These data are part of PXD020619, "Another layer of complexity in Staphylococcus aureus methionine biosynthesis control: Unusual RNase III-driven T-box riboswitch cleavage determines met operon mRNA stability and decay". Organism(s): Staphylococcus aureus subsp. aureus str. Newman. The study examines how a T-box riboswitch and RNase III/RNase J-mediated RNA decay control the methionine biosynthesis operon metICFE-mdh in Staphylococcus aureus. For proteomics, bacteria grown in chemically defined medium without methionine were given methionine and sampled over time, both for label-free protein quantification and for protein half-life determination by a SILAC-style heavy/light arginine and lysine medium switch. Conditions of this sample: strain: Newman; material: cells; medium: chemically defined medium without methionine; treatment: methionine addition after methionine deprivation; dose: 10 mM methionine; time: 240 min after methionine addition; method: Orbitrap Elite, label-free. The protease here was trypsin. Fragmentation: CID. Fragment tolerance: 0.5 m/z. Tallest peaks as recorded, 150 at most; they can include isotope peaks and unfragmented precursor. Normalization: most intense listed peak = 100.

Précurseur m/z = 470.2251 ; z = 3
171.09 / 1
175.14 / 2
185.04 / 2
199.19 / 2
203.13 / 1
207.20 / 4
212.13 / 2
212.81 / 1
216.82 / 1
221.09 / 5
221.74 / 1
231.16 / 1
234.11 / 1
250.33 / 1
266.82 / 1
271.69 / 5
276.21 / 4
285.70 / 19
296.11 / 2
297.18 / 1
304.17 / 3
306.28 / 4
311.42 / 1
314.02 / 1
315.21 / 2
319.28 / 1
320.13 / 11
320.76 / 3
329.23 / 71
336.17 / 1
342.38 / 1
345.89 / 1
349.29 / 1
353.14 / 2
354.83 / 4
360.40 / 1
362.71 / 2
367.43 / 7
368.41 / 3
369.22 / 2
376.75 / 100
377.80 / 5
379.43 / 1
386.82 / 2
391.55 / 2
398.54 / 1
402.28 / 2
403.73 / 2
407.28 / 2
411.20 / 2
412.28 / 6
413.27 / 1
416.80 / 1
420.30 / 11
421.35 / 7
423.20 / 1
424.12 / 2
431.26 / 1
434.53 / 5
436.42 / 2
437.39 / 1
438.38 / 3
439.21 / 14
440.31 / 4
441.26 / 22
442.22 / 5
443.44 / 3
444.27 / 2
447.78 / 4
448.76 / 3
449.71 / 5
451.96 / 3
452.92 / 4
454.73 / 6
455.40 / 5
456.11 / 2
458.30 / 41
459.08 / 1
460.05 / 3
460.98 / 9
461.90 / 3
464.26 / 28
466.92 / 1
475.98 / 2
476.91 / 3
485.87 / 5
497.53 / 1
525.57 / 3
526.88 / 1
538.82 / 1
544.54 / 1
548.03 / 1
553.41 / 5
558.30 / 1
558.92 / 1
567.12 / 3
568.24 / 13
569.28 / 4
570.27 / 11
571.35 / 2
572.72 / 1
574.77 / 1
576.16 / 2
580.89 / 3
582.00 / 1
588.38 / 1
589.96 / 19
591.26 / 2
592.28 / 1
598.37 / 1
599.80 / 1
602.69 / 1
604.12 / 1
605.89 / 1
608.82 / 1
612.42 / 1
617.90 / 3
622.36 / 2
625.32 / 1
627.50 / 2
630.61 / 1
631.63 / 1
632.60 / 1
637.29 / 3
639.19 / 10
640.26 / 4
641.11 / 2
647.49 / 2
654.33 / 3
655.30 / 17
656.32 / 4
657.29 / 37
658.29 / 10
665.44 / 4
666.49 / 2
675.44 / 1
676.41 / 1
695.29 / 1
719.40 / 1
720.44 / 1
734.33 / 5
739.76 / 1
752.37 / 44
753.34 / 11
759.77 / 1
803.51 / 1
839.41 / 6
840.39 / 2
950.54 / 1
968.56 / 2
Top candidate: RFHESPSEYTR [99%]
Molecular formula: C61H89N19O20
Error: +0.2 ppm
Matched intensity: 58%
Bond coverage: 7 of 10
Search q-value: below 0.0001
Protein match: UvrABC system protein A (uvrA, P63382)
Taxon: Staphylococcus aureus
Residues whose order the peaks leave open: R1-F2, Y9-R11
Peak identities: [(285.70, "b4^2"), (304.17, "b2"), (320.13, "b5-18^2"), (329.23, "b5^2"), (376.75, "y6^2"), (420.30, "y7^2"), (439.21, "y3"), (440.31, "y3 13C"), (441.26, "b3"), (442.22, "b3 13C"), (464.26, "p-18^3"), (485.87, "b8^2"), (568.24, "y4"), (569.28, "y4 13C"), (570.27, "b4"), (571.35, "b4 13C"), (655.30, "y5"), (656.32, "y5 13C"), (657.29, "b5"), (658.29, "b5 13C"), (752.37, "y6"), (753.34, "y6 13C"), (839.41, "y7"), (840.39, "y7 13C")]